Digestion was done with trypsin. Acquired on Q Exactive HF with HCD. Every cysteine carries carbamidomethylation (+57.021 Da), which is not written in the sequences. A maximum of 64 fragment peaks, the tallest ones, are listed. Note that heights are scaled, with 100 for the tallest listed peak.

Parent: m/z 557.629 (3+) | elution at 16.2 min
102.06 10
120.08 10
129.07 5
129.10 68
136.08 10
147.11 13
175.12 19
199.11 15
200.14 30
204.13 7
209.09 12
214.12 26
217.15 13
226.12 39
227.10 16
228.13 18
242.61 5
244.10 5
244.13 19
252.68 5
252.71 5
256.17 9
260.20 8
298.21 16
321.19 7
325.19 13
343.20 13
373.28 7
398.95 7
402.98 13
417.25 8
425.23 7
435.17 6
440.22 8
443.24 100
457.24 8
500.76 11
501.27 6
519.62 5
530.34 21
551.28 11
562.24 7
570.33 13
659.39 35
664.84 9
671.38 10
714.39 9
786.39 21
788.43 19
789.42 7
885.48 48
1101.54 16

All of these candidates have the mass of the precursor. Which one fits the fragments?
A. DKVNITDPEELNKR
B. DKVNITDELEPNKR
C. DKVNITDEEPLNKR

The answer is A. Compare the matched b and y ions: 18 for A, 15 for B and 16 for C.

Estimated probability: 0.99
Explained peaks: 443.24 (y7²⁺); 885.48 (y7); 226.12 (b2-H2O); 659.39 (y5); 200.14 (int. NI-CO); 214.12 (int. VN); 786.39 (b7); 530.34 (y4); 175.12 (y1); 244.13 (b2); 788.43 (y6); 228.13 (int. NI); 1101.54 (y9); 227.10 (b2-NH3); 570.33 (b5); 325.19 (b3-H2O); 343.20 (b3); 551.28 (y9²⁺); 500.76 (y8²⁺); 671.38 (b6); 102.06 (immonium E); 664.84 (y11²⁺); 714.39 (y12²⁺); 417.25 (y3); 440.22 (b4-NH3); 457.24 (b4); 321.19 (y5-H2O²⁺)